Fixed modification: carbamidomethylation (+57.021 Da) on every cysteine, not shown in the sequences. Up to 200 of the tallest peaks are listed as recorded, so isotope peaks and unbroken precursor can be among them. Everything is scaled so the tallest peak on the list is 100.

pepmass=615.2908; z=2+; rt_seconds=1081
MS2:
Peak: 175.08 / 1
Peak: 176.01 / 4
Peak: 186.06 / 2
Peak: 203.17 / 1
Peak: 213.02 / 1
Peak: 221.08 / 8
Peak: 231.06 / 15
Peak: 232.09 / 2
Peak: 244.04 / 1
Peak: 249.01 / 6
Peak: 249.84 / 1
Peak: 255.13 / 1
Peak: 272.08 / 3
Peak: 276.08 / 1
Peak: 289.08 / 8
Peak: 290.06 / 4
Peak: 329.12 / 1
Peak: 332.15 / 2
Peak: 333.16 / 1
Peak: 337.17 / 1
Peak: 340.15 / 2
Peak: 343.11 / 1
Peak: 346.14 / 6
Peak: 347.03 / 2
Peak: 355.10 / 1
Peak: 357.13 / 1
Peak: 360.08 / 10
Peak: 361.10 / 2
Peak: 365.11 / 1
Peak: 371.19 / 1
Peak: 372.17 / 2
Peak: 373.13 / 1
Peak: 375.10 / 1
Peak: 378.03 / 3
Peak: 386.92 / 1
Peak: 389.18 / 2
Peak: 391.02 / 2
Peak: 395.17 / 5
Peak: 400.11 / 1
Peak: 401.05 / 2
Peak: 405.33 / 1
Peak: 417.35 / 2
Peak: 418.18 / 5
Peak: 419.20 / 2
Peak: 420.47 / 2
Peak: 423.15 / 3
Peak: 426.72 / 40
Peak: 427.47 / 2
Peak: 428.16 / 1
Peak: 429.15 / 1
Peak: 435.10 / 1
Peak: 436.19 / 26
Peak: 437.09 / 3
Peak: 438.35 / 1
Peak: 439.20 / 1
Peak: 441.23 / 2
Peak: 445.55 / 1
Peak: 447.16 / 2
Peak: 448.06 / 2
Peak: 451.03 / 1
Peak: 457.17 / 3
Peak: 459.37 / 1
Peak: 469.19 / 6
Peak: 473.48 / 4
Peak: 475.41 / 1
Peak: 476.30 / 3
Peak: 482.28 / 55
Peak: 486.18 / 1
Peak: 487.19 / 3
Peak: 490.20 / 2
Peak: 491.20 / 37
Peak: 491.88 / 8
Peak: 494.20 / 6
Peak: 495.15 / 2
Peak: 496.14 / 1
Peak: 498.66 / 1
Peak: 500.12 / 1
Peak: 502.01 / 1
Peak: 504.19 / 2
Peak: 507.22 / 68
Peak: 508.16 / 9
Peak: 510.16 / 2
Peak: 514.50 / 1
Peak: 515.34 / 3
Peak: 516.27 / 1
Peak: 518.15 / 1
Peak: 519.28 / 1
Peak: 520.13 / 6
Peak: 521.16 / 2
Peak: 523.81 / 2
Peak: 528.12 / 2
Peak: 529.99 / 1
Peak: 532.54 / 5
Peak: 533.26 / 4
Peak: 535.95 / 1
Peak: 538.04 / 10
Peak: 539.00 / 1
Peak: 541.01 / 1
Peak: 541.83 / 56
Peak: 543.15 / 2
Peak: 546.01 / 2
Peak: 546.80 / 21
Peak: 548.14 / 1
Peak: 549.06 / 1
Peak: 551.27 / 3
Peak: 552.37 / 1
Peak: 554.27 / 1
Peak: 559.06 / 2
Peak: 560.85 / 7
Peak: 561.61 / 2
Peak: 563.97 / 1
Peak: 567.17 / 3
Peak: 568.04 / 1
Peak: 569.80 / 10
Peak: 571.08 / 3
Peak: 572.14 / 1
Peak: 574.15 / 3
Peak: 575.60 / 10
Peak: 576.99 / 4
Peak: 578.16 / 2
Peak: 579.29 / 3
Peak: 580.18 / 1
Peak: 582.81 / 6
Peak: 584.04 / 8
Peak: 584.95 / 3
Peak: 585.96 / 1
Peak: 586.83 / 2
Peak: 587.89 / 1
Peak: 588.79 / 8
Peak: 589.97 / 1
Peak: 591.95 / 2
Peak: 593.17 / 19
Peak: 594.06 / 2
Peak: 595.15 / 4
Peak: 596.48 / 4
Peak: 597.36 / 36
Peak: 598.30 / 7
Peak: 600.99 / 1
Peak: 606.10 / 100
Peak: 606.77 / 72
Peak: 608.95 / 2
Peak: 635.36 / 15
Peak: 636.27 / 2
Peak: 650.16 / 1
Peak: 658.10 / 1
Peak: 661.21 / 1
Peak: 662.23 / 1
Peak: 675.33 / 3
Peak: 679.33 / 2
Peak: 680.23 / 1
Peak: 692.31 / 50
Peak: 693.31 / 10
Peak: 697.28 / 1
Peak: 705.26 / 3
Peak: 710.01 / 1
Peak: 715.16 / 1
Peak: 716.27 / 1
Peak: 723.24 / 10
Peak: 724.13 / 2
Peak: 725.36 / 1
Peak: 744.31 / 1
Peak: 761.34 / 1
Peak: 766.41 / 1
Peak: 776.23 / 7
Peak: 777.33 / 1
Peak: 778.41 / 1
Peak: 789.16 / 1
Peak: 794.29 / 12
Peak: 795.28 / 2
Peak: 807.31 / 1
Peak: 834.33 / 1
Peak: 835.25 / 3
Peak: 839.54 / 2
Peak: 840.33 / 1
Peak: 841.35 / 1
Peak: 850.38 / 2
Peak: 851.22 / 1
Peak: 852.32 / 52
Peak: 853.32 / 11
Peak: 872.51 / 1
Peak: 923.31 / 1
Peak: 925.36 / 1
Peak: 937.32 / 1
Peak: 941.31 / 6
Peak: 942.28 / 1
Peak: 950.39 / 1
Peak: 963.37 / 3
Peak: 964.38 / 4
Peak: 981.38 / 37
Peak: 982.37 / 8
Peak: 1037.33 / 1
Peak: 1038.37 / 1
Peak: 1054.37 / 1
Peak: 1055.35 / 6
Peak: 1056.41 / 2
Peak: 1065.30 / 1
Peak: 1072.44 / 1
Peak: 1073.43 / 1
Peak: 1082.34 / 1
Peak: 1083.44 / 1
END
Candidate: FTECGKAFNR 99%
Modifications: only the fixed ones; Elemental formula: C53H80N16O16S; Share of listed intensity explained: 62%; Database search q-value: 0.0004; Order not shown by the fragments: none
Marked peaks: 221.08 a2; 231.06 b2-H2O; 249.01 b2; 272.08 y2-NH3; 289.08 y2; 360.08 b3-H2O; 361.10 b3-H2O+i; 378.03 b3; 418.18 y3-H2O; 426.72 y7(2+); 436.19 y3; 437.09 y3+i; 482.28 y8-H2O(2+); 490.20 y4-NH3; 491.20 y8(2+); 507.22 y4; 508.16 y4+i; 510.16 a4; 520.13 b4-H2O; 538.04 b4; 539.00 b4+i; 541.83 y9(2+); 567.17 a5; 595.15 b5; 606.10 precursor-H2O(2+); 635.36 y5; 636.27 y5+i; 675.33 y6-NH3; 692.31 y6; 693.31 y6+i; 705.26 b6-H2O; 723.24 b6; 724.13 b6+i; 776.23 b7-H2O; 777.33 b7-H2O+i; 794.29 b7; 795.28 b7+i; 852.32 y7; 853.32 y7+i; 941.31 b8; 942.28 b8+i; 963.37 y8-H2O; 964.38 y8-NH3; 981.38 y8; 982.37 y8+i; 1055.35 b9; 1056.41 b9+i

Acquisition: Sample conditions: run type: standard; material: synthetic tryptic peptide pool. Instrument: Orbitrap Fusion ETD; fragmentation: CID. Fragment tolerance: 0.5 m/z. These are synthetic peptides, not a digest.